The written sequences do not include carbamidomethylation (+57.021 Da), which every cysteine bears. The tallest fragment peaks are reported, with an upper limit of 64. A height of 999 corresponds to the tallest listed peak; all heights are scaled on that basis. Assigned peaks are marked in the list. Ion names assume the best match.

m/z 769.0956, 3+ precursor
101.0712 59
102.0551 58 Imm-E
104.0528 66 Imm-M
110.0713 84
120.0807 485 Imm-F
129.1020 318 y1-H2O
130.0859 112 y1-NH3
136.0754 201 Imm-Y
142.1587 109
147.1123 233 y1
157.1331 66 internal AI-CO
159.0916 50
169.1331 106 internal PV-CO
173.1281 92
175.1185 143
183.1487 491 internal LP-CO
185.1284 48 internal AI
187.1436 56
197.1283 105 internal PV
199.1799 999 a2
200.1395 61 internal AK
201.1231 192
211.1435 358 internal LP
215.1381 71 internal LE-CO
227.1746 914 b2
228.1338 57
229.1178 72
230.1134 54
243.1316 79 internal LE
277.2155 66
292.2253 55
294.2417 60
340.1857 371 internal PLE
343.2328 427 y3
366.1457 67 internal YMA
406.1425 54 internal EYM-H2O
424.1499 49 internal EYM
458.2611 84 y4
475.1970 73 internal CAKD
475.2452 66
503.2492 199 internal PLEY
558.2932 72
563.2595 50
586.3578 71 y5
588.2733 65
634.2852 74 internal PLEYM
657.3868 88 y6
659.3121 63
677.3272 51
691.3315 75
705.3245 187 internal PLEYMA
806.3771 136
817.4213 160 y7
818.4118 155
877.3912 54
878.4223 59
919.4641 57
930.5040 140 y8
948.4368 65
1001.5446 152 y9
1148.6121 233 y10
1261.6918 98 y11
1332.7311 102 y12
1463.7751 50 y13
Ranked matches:
  LLLPLEYMAIFALCAKDPVK - 99%
Modifications: only the fixed ones
Molecular formula: C109H177N23O27S2
Calculated mass: 2304.2626 Da

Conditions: The sample derives from Homo sapiens. The study maps proteome changes in primary human peripheral blood mononuclear cells after inflammatory stimulation and after treatment of activated cells with the glucocorticoid dexamethasone. This dataset holds the nuclear protein fraction of stimulated, dexamethasone-treated cells from three donors, each split into four fractions and measured twice. Conditions of this sample: material: peripheral blood mononuclear cells; treatment: inflammatory stimulation plus dexamethasone; extract: nuclear proteins; method: Q Exactive LC-MS/MS. Digestion protease: trypsin. Dissociation method: HCD.